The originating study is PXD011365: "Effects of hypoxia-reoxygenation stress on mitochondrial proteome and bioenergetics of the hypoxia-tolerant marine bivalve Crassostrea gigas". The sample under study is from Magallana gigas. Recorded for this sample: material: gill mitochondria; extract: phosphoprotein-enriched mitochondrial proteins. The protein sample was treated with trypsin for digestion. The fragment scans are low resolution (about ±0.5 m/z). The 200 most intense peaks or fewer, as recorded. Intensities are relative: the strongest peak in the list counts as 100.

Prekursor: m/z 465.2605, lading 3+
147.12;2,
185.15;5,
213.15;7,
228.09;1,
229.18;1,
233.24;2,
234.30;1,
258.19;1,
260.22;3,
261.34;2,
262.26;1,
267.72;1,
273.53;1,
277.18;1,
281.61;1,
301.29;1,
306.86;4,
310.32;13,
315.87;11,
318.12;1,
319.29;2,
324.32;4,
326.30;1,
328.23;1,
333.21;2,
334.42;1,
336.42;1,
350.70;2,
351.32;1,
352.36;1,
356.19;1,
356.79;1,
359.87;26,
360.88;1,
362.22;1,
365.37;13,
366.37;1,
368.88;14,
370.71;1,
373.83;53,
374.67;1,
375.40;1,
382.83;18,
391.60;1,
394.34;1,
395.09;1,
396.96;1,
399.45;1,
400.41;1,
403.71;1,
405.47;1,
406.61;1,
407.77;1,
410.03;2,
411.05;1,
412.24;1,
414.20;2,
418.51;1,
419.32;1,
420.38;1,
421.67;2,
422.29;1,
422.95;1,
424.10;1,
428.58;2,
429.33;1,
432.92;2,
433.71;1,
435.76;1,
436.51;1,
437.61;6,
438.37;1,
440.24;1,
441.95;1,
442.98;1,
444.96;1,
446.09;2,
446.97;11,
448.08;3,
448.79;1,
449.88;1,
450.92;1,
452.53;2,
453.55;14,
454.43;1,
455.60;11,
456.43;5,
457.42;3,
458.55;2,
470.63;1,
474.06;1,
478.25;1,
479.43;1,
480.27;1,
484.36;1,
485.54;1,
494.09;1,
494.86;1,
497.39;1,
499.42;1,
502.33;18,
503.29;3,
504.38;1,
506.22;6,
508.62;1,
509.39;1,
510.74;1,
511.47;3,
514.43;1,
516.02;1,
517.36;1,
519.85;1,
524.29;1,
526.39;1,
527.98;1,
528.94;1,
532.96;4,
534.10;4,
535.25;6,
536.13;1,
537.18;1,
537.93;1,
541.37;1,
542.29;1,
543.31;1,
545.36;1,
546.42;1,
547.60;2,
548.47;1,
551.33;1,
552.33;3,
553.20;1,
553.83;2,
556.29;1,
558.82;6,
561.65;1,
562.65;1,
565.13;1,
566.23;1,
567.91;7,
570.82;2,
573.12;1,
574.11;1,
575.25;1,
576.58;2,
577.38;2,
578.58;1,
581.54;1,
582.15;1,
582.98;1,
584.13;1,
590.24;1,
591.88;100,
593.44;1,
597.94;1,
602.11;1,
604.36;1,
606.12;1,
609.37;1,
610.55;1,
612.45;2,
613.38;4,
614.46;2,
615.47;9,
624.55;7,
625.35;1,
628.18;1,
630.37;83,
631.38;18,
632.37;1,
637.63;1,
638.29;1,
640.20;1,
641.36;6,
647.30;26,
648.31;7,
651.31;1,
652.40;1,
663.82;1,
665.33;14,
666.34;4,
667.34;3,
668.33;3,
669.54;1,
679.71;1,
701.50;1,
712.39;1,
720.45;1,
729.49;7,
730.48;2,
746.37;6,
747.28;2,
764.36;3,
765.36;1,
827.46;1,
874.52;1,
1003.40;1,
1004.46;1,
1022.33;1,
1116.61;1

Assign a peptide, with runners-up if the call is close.
EGHIDIVQELLK - 99%

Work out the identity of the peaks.
147.12 y1, 260.22 y2, 502.33 y4, 630.37 y5, 315.87 y5^2, 729.49 y6, 365.37 y6^2, 552.33 b5, 665.33 b6, 764.36 b7, 382.83 b7^2, 446.97 b8^2, 511.47 b9^2, 567.91 b10^2, 612.45 y5-18, 613.38 y5-17, 647.30 b6-18, 746.37 b7-18, 373.83 b7-18^2, 558.82 b10-18^2, 615.47 b11-18^2, 503.29 y4+i, 553.20 b5+i, 614.46 y5-17+i, 631.38 y5+i, 648.31 b6-18+i, 666.34 b6+i, 730.48 y6+i, 747.28 b7-18+i, 765.36 b7+i

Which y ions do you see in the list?
y1, y2, y4, y5 and y6.